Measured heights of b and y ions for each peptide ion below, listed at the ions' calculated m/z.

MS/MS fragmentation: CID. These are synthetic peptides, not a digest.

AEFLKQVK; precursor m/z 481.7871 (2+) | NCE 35
(816.461 120) [b7],
(762.487 430) [y6],
(717.393 50) [b6],
(615.419 210) [y5],
(589.334 20) [b5],
(502.335 230) [y4],
(461.239 50) [b4],
(446.269 140) [y7²⁺],
(381.747 999) [y6²⁺],
(374.240 80) [y3],
(348.155 160) [b3],
(246.181 30) [y2],
(201.087 160) [b2],
(147.113 40) [y1]

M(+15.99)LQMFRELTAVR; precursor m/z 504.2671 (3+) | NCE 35
(952.438 24) [b7],
(823.395 37) [b6],
(688.399 73) [y6],
(682.379 134) [y11²⁺],
(668.841 37) [b11²⁺],
(667.294 24) [b5],
(625.837 999) [y10²⁺],
(619.307 24) [b10²⁺],
(583.788 49) [b9²⁺],
(561.808 378) [y9²⁺],
(559.356 24) [y5],
(533.265 85) [b8²⁺],
(520.226 24) [b4],
(496.288 439) [y8²⁺],
(476.723 244) [b7²⁺],
(446.272 256) [y4],
(422.754 122) [y7²⁺],
(412.201 85) [b6²⁺],
(389.185 110) [b3],
(345.224 49) [y3],
(280.182 12) [y5²⁺],
(274.187 24) [y2],
(261.127 97) [b2],
(175.119 37) [y1]

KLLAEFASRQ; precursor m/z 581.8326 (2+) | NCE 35
(1034.563 529) [y9],
(1016.589 240) [b9],
(921.479 999) [y8],
(860.488 40) [b8],
(808.395 689) [y7],
(773.456 110) [b7],
(737.358 490) [y6],
(702.419 110) [b6],
(608.315 559) [y5],
(555.350 250) [b5],
(517.785 210) [y9²⁺],
(508.798 629) [b9²⁺],
(461.247 250) [y4],
(426.307 140) [b4],
(390.210 170) [y3],
(387.231 10) [b7²⁺],
(355.270 100) [b3],
(303.178 50) [y2],
(242.186 80) [b2]

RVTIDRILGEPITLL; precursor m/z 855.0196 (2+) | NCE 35
(1552.931 70) [y14],
(1453.862 30) [y13],
(1352.815 20) [y12],
(1239.731 50) [y11],
(1153.669 80) [b10],
(1124.704 999) [y10],
(1024.626 50) [b9],
(968.603 30) [y9],
(967.605 30) [b8],
(789.472 230) [b14²⁺],
(776.969 50) [y14²⁺],
(742.435 30) [y7],
(741.437 70) [b6],
(732.930 180) [b13²⁺],
(682.406 110) [b12²⁺],
(625.864 50) [b11²⁺],
(585.336 859) [b5],
(577.338 559) [b10²⁺],
(556.370 110) [y5],
(512.817 50) [b9²⁺],
(484.306 30) [b8²⁺],
(470.309 50) [b4],
(427.764 20) [b7²⁺],
(357.224 10) [b3]

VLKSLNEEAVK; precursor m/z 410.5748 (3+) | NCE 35
(889.463 20) [y8],
(689.346 10) [y6],
(575.304 60) [y5],
(565.824 350) [y10²⁺],
(542.306 70) [b10²⁺],
(541.371 60) [b5],
(509.282 999) [y9²⁺],
(492.772 20) [b9²⁺],
(457.253 20) [b8²⁺],
(446.261 50) [y4],
(445.235 10) [y8²⁺],
(428.287 10) [b4],
(401.719 80) [y7²⁺],
(392.732 50) [b7²⁺],
(345.177 20) [y6²⁺],
(328.211 20) [b6²⁺],
(317.218 40) [y3],
(214.647 10) [b4²⁺],
(213.160 70) [b2],
(147.113 30) [y1]